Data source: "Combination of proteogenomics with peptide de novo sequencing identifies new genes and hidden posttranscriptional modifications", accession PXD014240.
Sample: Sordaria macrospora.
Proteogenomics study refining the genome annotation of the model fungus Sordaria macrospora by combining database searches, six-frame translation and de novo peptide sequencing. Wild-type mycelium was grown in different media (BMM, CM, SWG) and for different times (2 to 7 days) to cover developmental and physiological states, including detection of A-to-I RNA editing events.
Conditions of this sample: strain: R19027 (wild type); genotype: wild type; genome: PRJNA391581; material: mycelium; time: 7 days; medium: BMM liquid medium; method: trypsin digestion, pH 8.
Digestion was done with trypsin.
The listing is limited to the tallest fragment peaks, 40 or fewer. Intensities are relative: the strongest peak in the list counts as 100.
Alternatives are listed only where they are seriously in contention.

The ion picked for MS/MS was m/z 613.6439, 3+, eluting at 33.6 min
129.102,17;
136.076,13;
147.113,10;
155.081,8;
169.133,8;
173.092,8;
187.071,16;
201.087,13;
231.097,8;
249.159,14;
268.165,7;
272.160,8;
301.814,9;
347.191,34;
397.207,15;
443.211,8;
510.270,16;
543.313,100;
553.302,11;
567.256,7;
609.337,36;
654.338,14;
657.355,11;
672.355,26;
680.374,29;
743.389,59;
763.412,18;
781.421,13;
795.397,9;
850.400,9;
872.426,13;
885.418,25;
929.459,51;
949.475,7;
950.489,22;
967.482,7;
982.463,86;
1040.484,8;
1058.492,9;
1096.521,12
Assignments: 147.113 (y1); 347.191 (y3); 543.313 (y5); 272.160 (y5^2); 672.355 (y6); 743.389 (y7); 872.426 (y8); 929.459 (y9); 1058.492 (y10); 510.270 (b4); 609.337 (b5); 680.374 (b6); 781.421 (b7); 967.482 (b9); 1096.521 (b10); 129.102 (y1-H2O); 654.338 (y6-H2O); 1040.484 (y10-H2O); 763.412 (b7-H2O); 949.475 (b9-H2O); 155.081 (int. AT-H2O); 173.092 (int. AT); 187.071 (int. EG); 201.087 (int. EA); 231.097 (int. TE); 268.165 (int. PVA); 397.207 (int. AEPV); 136.076 (imm(Y))
Candidate: KYAFVATEGEAEPVAEK - 99%
PTMs: none
Chemical formula: C83H127N19O28
Monoisotopic mass: 1837.9098 Da
Precursor mass error: +0.0 ppm
Share of listed intensity explained: 72%
Protein's organism: Sordaria macrospora
Neutral mass: 1837.910 Da
Order taken from the database: K1-F4, P13-V14, A15-E16